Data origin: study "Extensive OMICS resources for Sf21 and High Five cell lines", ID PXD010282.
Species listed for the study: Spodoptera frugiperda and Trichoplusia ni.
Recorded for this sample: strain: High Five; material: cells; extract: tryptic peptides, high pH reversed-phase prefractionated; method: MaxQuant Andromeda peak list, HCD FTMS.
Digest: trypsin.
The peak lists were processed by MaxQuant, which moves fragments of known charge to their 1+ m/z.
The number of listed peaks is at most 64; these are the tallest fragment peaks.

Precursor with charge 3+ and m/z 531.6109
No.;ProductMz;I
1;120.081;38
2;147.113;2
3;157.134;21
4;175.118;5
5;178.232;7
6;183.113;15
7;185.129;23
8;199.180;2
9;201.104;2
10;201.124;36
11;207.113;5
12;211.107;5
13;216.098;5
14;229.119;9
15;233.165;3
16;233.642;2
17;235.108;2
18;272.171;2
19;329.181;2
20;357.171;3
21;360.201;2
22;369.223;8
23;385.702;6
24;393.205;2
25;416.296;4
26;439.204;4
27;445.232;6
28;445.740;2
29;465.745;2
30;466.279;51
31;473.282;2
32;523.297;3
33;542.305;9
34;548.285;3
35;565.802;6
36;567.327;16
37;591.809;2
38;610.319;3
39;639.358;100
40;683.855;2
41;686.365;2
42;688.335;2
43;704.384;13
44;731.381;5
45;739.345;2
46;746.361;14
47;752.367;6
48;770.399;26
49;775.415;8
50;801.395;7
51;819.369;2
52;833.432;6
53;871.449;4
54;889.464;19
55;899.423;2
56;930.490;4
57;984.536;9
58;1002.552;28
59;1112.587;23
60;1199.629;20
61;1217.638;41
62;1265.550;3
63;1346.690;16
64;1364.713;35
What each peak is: y1 at 175.118 | y2 at 272.171 | y3 at 369.223 | y4 at 466.279 | y4²⁺ at 233.642 | y5 at 567.327 | y6 at 704.384 | y7 at 775.415 | y8 at 889.464 | y8²⁺ at 445.232 | y9 at 1002.552 | y10²⁺ at 565.802 | y11 at 1217.638 | y12 at 1364.713 | b2 at 229.119 | y6-H2O at 686.365 | y8-H2O at 871.449 | y9-H2O at 984.536 | y10-H2O at 1112.587 | y11-H2O at 1199.629 | y12-H2O at 1346.690 | b2-H2O at 211.107 | a2 at 201.124 | internal FS-CO at 207.113 | internal SQ at 216.098 | internal FS at 235.108 | internal SQL at 329.181 | imm F at 120.081
Sequences that fit:
1) EVFSQLNAHTPPPR | 99%
Mods: none | Formula: C71H109N21O21 | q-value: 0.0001 | From protein: Mesoderm induction early response protein 1 (LOC113497280, A0A7E5VWS5) | Protein's organism: Trichoplusia ni | Residues the ladder does not order: E1-V2